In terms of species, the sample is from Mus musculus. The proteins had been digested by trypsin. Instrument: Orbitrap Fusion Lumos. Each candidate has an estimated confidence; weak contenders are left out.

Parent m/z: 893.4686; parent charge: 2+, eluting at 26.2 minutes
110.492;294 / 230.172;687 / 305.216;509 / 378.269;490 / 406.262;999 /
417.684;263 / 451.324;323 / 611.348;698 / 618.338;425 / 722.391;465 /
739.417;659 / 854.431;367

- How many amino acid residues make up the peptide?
  The peptide has 10 residues.

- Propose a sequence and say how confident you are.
  [TMTpro]-TPDSNLDQC[Carbamidomethyl]K[TMTpro] 99%

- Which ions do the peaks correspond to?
  305.216  intact tag
378.269  a1
406.262  b1
451.324  y1
611.348  y2
618.338  b3
722.391  y3-NH3
739.417  y3
854.431  y4